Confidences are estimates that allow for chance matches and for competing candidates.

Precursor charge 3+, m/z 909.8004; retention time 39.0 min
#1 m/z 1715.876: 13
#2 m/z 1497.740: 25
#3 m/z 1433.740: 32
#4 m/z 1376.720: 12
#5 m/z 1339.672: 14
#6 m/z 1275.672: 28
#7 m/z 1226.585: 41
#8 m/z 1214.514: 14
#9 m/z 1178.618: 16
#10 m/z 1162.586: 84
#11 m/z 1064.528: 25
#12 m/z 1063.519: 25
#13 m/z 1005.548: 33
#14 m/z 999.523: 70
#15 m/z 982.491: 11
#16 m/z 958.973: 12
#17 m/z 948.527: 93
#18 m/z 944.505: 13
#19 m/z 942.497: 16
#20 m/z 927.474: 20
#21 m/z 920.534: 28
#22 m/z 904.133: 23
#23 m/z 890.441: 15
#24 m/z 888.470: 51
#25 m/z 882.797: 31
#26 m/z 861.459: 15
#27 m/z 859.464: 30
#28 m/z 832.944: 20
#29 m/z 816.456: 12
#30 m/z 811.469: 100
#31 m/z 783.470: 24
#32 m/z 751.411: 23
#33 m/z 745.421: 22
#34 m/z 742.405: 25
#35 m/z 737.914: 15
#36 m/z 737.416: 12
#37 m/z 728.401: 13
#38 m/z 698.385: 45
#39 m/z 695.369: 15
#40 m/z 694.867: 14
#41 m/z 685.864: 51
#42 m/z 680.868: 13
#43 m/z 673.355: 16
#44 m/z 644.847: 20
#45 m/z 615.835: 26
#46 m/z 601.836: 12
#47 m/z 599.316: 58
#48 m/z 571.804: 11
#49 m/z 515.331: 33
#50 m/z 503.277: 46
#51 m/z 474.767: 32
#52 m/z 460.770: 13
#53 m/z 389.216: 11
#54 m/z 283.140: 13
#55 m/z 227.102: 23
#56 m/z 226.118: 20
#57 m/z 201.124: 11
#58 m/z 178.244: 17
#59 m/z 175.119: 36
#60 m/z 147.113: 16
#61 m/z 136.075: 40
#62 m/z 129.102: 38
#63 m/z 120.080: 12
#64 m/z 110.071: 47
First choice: IDRVDVLHGPQGTLYGM(ox)NTEGGLIR [99%]
Modifications: oxidation on M17 | Molecular formula: C117H191N35O38S | Explained intensity: 80% | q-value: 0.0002 | Measured neutral mass: 2726.379 Da | Peptide ends: one end was not made by the enzyme | Order not fixed by the main ion series: I1-D5, P10-Q11, G12-T13, T19-E20, G21-I24
Peaks accounted for: 811.469 [b7] | 948.527 [b8] | 1162.586 [y11-CH4SO] | 999.523 [y10-CH4SO] | 599.316 [b5] | 685.864 [b13-H2O++] | 888.470 [prec-CH4SO+++] | 110.071 [H immonium] | 503.277 [b9++] | 698.385 [b6] | 1226.585 [y11] | 136.075 [Y immonium] | 175.119 [y1] | 1005.548 [b9] | 515.331 [y5] | 474.767 [b8++] | 1433.740 [y14-CH4SO] | 859.464 [y8] | 920.534 [a8] | 1275.672 [y12-CH4SO] | 615.835 [b11++] | 1064.528 [y10 iso1] | 742.405 [b14-H2O++] | 1063.519 [y10] | 1497.740 [y14] | 783.470 [a7] | 904.133 [prec-NH3+++] | 751.411 [b14++] | 745.421 [y7] | 226.118 [int. PQ] | 832.944 [b15++] | 942.497 [y9-CH4SO] | 861.459 [b16++] | 695.369 [b13++ iso1] | 890.441 [y17++] | 1339.672 [y12] | 694.867 [b13++] | 1715.876 [y17-CH4SO] | 283.140 [int. GPQ] | 728.401 [y7-NH3] | 1376.720 [y13-CH4SO] | 958.973 [y18++] | 201.124 [a2]

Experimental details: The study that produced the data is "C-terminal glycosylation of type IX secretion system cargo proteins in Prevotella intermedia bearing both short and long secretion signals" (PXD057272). The sample comes from Prevotella intermedia ATCC 25611 = DSM 20706. The sample was digested using trypsin. Mass spectrometer used: Orbitrap Fusion Lumos.